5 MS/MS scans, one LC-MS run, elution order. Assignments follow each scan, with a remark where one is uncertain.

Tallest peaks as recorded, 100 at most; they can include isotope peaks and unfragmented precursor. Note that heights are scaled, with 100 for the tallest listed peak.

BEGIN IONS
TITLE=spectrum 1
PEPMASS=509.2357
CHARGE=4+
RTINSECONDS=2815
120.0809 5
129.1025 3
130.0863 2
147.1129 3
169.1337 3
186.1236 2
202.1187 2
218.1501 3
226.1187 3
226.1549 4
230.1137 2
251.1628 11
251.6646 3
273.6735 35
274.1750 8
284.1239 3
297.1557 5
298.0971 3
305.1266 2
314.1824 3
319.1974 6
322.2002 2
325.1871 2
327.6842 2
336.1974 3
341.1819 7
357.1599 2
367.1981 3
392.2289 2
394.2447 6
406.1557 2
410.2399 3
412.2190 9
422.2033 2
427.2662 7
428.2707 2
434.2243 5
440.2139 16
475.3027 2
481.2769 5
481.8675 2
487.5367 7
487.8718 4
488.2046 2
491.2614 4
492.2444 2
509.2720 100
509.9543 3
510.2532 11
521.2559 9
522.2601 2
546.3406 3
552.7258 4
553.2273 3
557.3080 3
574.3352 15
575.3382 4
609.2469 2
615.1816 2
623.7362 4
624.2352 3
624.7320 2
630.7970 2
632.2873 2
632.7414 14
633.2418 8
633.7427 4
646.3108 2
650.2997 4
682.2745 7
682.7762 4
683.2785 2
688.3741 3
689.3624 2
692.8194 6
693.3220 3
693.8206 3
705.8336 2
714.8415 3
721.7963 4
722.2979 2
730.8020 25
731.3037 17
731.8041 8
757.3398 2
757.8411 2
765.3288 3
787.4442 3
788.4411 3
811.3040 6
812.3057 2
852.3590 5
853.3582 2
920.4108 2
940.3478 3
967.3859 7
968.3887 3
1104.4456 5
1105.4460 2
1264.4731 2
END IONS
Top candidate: AGK[Carbamidomethyl]LFPVC[Carbamidomethyl]HDSDESDTAK - possible or [Carbamidomethyl]-AGKLFPVC[Carbamidomethyl]HDSDESDTAK - unlikely
Fragment assignments for the leading candidate:
* 730.8020 = y13++
* 731.3037 = y13++ 13C
* 574.3352 = b5
* 632.7414 = y11++
* 521.2559 = y5
* 633.2418 = y11++ 13C
* 731.8041 = y13++ 13C2
* 682.2745 = y12++
* 967.3859 = y9
* 487.5367 = y13+++
* 427.2662 = b4
* 319.1974 = y3
* 692.8194 = b12++
* 434.2243 = y4
* 297.1557 = b3-NH3
* 1104.4456 = y10
* 852.3590 = y8
* 120.0809 = imm F
* 682.7762 = y12++ 13C
* 575.3382 = b5 13C
* 487.8718 = y13+++ 13C
* 623.7362 = y11-H2O++
* 552.7258 = y10++
* 650.2997 = y6
* 721.7963 = y13-H2O++
* 633.7427 = y11++ 13C2
* 624.2352 = y11-H2O++ 13C
* 410.2399 = b4-NH3
* 336.1974 = b6++
* 693.3220 = b12++ 13C
* 147.1129 = y1
* 314.1824 = b3
* 218.1501 = y2
* 298.0971 = internal-C[Carbamidomethyl]H
* 129.1025 = y1-H2O
* 546.3406 = a5
* 968.3887 = y9 13C
* 557.3080 = b5-NH3
* 765.3288 = y7
* 553.2273 = y10++ 13C
* 693.8206 = b12++ 13C2
* 1105.4460 = y10 13C
* 722.2979 = y13-H2O++ 13C
* 632.2873 = y6-H2O
* 522.2601 = y5 13C
* 357.1599 = internal-PVC[Carbamidomethyl]
* 130.0863 = y1-NH3
* 683.2785 = y12++ 13C2
* 853.3582 = y8 13C
* 609.2469 = internal-PVC[Carbamidomethyl]HD
* 488.2046 = y13+++ 13C2
* 624.7320 = y11-H2O++ 13C2
* 1264.4731 = y11
* 327.6842 = b6-NH3++
* 757.8411 = b13++ 13C
* 428.2707 = b4 13C
* 757.3398 = b13++

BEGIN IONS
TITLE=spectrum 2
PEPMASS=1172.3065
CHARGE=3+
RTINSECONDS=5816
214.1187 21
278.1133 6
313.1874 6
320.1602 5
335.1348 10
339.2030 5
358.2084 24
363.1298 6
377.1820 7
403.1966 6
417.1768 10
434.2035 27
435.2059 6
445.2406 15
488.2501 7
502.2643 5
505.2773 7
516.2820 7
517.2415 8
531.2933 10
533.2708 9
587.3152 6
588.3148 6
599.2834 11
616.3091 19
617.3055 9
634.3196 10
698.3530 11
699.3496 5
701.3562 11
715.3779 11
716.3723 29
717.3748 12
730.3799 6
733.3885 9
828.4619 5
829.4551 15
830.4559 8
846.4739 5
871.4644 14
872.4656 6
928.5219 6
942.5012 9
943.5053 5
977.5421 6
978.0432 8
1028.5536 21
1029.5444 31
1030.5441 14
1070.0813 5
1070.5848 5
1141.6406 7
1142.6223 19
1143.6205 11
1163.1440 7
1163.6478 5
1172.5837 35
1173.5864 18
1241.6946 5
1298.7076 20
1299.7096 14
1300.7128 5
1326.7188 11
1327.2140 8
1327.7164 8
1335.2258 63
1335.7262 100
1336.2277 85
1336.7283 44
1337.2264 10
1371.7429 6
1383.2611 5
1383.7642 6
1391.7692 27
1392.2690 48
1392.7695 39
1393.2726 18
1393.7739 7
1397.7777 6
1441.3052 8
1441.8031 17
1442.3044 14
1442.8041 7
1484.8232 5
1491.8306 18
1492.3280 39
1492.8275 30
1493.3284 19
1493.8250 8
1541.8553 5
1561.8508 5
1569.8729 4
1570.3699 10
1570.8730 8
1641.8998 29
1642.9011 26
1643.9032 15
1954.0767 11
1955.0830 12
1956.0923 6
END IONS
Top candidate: VNYGVTVLPTFK[Carbamidomethyl]GQPSKPFVGVLSAGINAASPNK - likely
Fragment assignments:
* 1335.7262 = y26++ 13C
* 1336.2277 = y26++ 13C2
* 1335.2258 = y26++
* 1392.2690 = y27++ 13C
* 1336.7283 = y26++ 13C3
* 1492.3280 = y29++ 13C
* 1392.7695 = y27++ 13C2
* 1492.8275 = y29++ 13C2
* 716.3723 = internal-PTFK[Carbamidomethyl]GQ
* 1641.8998 = y17
* 434.2035 = b4
* 1391.7692 = y27++
* 1642.9011 = y17 13C
* 358.2084 = y3
* 214.1187 = b2
* 1298.7076 = y14
* 1493.3284 = y29++ 13C3
* 616.3091 = b6-H2O
* 1142.6223 = y12
* 1393.2726 = y27++ 13C3
* 1491.8306 = y29++
* 1441.8031 = y28++ 13C
* 445.2406 = y4
* 1643.9032 = y17 13C2
* 1299.7096 = y14 13C
* 1442.3044 = y28++ 13C2
* 871.4644 = y9
* 717.3748 = internal-PTFK[Carbamidomethyl]GQ 13C
* 1955.0830 = y20 13C
* 715.3779 = b7-H2O
* 1143.6205 = y12 13C
* 701.3562 = y7
* 1954.0767 = y20
* 1326.7188 = y26-NH3++
* 1570.3699 = y31++ 13C
* 335.1348 = internal-NYG
* 417.1768 = b4-NH3
* 634.3196 = b6
* 531.2933 = internal-PTFK[Carbamidomethyl]
* 942.5012 = y10
* 533.2708 = b5
* 733.3885 = b7
* 1570.8730 = y31++ 13C2
* 1327.7164 = y26-NH3++ 13C2
* 1327.2140 = y26-NH3++ 13C
* 978.0432 = y20++ 13C
* 1441.3052 = y28++
* 505.2773 = a5
* 377.1820 = b3
* 516.2820 = y5
* 1442.8041 = y28++ 13C3
* 587.3152 = y6
* 278.1133 = internal-NY
* 977.5421 = y20++
* 588.3148 = internal-PTFK[Carbamidomethyl]G
* 1956.0923 = y20 13C2
* 1397.7777 = y15
* 313.1874 = internal-PSK
* 1383.7642 = y27-NH3++ 13C
* 872.4656 = y9 13C
* 435.2059 = b4 13C
* 1383.2611 = y27-NH3++
* 1300.7128 = y14 13C2
* 1561.8508 = b14
* 1241.6946 = y13
* 1070.5848 = y22++ 13C
* 320.1602 = internal-YGV
* 943.5053 = y10 13C
* 828.4619 = b8-H2O
* 1070.0813 = y22++
* 846.4739 = b8
* 1569.8729 = y31++

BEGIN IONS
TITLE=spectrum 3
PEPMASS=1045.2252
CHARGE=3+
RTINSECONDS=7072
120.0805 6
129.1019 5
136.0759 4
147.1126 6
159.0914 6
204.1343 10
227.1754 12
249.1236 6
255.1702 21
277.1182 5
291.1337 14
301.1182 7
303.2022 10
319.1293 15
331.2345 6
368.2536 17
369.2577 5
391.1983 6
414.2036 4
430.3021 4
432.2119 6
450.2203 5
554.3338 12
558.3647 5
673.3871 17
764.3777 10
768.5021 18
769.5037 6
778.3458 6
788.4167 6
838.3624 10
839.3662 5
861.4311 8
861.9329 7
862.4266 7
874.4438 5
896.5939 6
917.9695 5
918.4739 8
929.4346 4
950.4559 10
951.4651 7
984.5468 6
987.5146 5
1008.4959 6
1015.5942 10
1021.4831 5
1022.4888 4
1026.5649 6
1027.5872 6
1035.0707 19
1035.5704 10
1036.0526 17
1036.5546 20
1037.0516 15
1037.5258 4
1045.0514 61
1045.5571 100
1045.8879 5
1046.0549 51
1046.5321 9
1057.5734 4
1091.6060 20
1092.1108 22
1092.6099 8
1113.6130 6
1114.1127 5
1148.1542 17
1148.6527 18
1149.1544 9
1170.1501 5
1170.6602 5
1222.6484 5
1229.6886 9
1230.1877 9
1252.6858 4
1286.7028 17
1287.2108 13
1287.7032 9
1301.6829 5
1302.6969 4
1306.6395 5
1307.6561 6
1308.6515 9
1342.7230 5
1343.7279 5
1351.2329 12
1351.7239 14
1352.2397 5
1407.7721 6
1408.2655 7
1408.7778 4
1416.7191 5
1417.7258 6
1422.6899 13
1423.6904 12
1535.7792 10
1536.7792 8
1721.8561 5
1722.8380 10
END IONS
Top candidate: [Acetyl]-EFLENYLLTDEGLEAVNKDKPLGAVALK via the M+2 peak - probable
Matched intensity: 13% | Protein: Maltose/maltodextrin-binding periplasmic protein (malE, P0AEX9) | Protein positions: 304-331
Fragment assignments:
* 768.5021 = y8
* 319.1293 = b2
* 291.1337 = a2
* 838.3624 = b6
* 301.1182 = b2-H2O
* 769.5037 = y8 13C
* 1307.6561 = b23-NH3++
* 120.0805 = imm F
* 331.2345 = y3
* 147.1126 = y1
* 896.5939 = y9
* 432.2119 = b3
* 129.1019 = y1-H2O
* 839.3662 = b6 13C
* 558.3647 = y6
* 136.0759 = imm Y
* 430.3021 = y4
* 414.2036 = b3-H2O

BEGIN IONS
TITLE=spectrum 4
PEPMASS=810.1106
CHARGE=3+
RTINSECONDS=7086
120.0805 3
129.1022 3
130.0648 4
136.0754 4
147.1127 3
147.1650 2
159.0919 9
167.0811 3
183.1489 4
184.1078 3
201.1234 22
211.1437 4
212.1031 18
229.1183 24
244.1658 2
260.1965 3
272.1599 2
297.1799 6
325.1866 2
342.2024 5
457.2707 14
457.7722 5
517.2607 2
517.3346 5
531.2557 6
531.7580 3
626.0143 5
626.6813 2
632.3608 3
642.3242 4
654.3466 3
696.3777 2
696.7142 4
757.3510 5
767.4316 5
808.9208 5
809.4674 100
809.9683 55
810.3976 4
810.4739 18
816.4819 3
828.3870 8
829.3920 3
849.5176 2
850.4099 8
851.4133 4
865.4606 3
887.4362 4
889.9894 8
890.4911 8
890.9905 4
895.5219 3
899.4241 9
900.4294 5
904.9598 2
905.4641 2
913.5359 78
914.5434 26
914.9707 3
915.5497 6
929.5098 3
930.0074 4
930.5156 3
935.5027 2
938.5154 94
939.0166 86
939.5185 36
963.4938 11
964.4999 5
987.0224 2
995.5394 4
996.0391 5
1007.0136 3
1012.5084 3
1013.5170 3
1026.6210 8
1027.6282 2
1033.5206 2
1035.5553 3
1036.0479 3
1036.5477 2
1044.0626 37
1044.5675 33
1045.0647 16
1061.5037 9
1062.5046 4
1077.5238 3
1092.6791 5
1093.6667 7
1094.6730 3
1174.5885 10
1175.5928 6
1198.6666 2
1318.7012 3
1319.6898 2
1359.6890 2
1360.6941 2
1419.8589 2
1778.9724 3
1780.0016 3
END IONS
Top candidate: DLLPNPPKTWE[Dehydrated]EIPALDKELK - unlikely or DLLPNPPKTWEE[Dehydrated]IPALDKELK - unlikely or DLLPNPPKT[Dehydrated]WEEIPALDKELK - unlikely
Protein: Maltose/maltodextrin-binding periplasmic protein (malE, P0AEX9) | Protein positions: 146-166
Fragment assignments for the leading candidate:
* 938.5154 = y16++
* 939.0166 = y16++ 13C
* 913.5359 = y8
* 1044.0626 = y18++
* 939.5185 = y16++ 13C2
* 1044.5675 = y18++ 13C
* 914.5434 = y8 13C
* 229.1183 = b2
* 201.1234 = a2
* 212.1031 = internal-PN
* 1045.0647 = y18++ 13C2
* 457.2707 = y8++
* 159.0919 = imm W
* 1026.6210 = y9
* 890.4911 = y15++ 13C
* 889.9894 = y15++
* 915.5497 = y8 13C2
* 457.7722 = y8++ 13C
* 517.3346 = y4
* 342.2024 = b3
* 996.0391 = y17++ 13C
* 696.7142 = y18+++ 13C
* 995.5394 = y17++
* 930.0074 = y16-H2O++ 13C
* 890.9905 = y15++ 13C2
* 211.1437 = internal-LP
* 183.1489 = internal-LP-CO
* 929.5098 = y16-H2O++
* 654.3466 = internal-PALDKE
* 632.3608 = y5
* 1036.0479 = y18-NH3++ 13C
* 895.5219 = y8-H2O
* 184.1078 = internal-PN-CO
* 816.4819 = y7
* 260.1965 = y2
* 147.1127 = y1
* 930.5156 = y16-H2O++ 13C2
* 1035.5553 = y18-NH3++
* 129.1022 = y1-H2O
* 1778.9724 = y15
* 987.0224 = y17-NH3++
* 1036.5477 = y18-NH3++ 13C2
* 696.3777 = y18+++
* 1027.6282 = y9 13C
* 325.1866 = internal-LPN

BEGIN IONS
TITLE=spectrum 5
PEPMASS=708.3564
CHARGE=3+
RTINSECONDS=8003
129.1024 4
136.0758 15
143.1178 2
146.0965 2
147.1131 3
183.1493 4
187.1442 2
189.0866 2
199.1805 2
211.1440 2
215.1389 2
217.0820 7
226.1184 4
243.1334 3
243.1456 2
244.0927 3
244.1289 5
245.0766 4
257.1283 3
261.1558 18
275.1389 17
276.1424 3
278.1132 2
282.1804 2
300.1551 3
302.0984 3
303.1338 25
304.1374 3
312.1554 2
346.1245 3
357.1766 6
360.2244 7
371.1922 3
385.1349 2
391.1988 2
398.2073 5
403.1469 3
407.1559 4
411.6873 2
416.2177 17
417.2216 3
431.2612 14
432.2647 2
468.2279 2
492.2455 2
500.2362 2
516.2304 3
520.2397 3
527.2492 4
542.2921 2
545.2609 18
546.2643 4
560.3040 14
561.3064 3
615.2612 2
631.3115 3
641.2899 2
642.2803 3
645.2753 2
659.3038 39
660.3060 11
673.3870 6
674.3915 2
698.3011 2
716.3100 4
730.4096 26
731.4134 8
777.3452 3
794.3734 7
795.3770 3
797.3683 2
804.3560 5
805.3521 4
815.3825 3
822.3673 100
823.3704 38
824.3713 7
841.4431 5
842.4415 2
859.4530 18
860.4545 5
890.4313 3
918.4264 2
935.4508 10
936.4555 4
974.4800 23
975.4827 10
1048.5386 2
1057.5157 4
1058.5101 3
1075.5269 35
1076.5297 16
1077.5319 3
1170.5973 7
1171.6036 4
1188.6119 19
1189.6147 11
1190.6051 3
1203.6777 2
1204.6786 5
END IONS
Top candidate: [Delta:H(2)C(2)]-EFLENYLLTDEGLEAVNK - probable
Precursor error: +0.2 ppm | Matched intensity: 91% | Protein: Maltose/maltodextrin-binding periplasmic protein (malE, P0AEX9) | Protein positions: 304-321
Fragment assignments:
* 822.3673 = b6
* 659.3038 = b5
* 823.3704 = b6 13C
* 1075.5269 = y10
* 730.4096 = y7
* 303.1338 = b2
* 974.4800 = y9
* 1188.6119 = y11
* 859.4530 = y8
* 261.1558 = y2
* 545.2609 = b4
* 416.2177 = b3
* 275.1389 = a2
* 1076.5297 = y10 13C
* 136.0758 = imm Y
* 431.2612 = y4
* 560.3040 = y5
* 660.3060 = b5 13C
* 1189.6147 = y11 13C
* 935.4508 = b7
* 975.4827 = y9 13C
* 731.4134 = y7 13C
* 1170.5973 = y11-H2O
* 794.3734 = a6
* 217.0820 = internal-TD
* 360.2244 = y3
* 824.3713 = b6 13C2
* 357.1766 = internal-LEN
* 673.3870 = y6
* 841.4431 = y8-H2O
* 860.4545 = y8 13C
* 804.3560 = b6-H2O
* 244.1289 = y2-NH3
* 398.2073 = b3-H2O
* 546.2643 = b4 13C
* 129.1024 = y1-H2O
* 527.2492 = b4-H2O
* 1171.6036 = y11-H2O 13C
* 245.0766 = internal-DE
* 936.4555 = b7 13C
* 1057.5157 = y10-H2O
* 805.3521 = b6-H2O 13C
* 407.1559 = internal-ENY
* 300.1551 = internal-EGL
* 520.2397 = internal-LENY
* 147.1131 = y1
* 1077.5319 = y10 13C2
* 642.2803 = b5-NH3
* 302.0984 = internal-DEG
* 304.1374 = b2 13C
* 371.1922 = internal-GLEA
* 417.2216 = b3 13C
* 1058.5101 = y10-H2O 13C
* 346.1245 = internal-TDE
* 561.3064 = y5 13C
* 276.1424 = a2 13C
* 243.1334 = internal-LE
* 795.3770 = a6 13C
* 244.0927 = internal-EN
* 631.3115 = a5
* 403.1469 = internal-TDEG
* 842.4415 = y8-H2O 13C
* 432.2647 = y4 13C
* 641.2899 = b5-H2O
* 918.4264 = b7-NH3
* 215.1389 = internal-LT
* 542.2921 = y5-H2O
* 187.1442 = internal-LT-CO
* 189.0866 = internal-TD-CO
* 674.3915 = y6 13C
* 391.1988 = internal-NYL
* 1048.5386 = b8
* 243.1456 = y2-H2O
* 278.1132 = internal-NY

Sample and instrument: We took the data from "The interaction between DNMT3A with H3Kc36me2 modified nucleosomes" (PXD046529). The sample was taken from Homo sapiens. DNMT3A1(1-427):H3Kc36me2 nucleosome complex cross-linked with EDC/sulfo-NHS, high-MW SDS-PAGE bands excised, trypsin digested, StageTip desalted; EASY-Spray 50 cm C18 nanoLC, Orbitrap Fusion Lumos, DDA, HCD, high/high acquisition. Recorded for this sample: material: recombinant DNMT3A1 (1-427) in complex with H3Kc36me2 nucleosomes; treatment: EDC/sulfo-NHS cross-linking; extract: gel bands above DNMT3A1 1-427, tryptic digest. Digestion was done with trypsin. These spectra were measured on Orbitrap Fusion Lumos.